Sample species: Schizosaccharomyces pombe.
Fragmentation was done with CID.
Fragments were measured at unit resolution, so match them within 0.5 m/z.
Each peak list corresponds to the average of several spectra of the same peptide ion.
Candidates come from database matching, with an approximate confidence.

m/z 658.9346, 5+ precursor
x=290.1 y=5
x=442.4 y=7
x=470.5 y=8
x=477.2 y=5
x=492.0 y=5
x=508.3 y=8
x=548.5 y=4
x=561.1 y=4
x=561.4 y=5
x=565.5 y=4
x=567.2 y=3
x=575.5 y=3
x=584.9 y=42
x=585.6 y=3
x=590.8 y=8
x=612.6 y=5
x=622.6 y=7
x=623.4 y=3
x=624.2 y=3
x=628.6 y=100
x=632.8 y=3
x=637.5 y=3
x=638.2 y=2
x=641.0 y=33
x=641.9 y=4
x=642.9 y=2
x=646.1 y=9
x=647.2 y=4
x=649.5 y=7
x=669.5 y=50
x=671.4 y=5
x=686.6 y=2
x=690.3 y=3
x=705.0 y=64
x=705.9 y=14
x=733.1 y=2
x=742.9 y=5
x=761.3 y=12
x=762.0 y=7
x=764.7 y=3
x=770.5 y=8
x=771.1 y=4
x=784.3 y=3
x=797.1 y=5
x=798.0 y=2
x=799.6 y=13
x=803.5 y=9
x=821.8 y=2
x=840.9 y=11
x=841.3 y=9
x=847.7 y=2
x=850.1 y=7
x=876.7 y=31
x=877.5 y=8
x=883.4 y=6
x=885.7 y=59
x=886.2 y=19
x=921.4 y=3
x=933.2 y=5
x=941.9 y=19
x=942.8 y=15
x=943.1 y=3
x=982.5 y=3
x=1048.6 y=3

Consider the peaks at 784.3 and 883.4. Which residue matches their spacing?
Peak-to-peak difference 99.1; matches valine (V), residue mass 99.1.

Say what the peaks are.
290.1 -> y2, 628.6 -> b17^3 or b11^2, 641.0 -> y18^3 or y11^2, 669.5 -> y12^2, 705.0 -> y13^2, 761.3 -> y14^2, 784.3 -> y6, 797.1 -> y15^2, 799.6 -> b14^2, 803.5 -> b23^3, 840.9 -> b15-18^2, 850.1 -> b15^2, 876.7 -> b16-18^2, 883.4 -> y7, 885.7 -> b16^2, 941.9 -> b17^2, 982.5 -> y8

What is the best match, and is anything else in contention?
- SGDHLFYEAHVDLLTALAGGQIVVEHLDDR (0.99)

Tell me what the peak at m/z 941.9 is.
That's b17^2 at m/z 941.9, in other words the first 17 residues (SGDHLFYEAHVDLLTAL), charge 2+.

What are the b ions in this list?
b14, b15, b16, b17 and b23.

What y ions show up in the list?
y2, y6, y7, y8, y12, y13, y14 and y15.

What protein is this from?
Mitochondrial protein import protein mas5 (mas5, O74752), residues 256 to 285.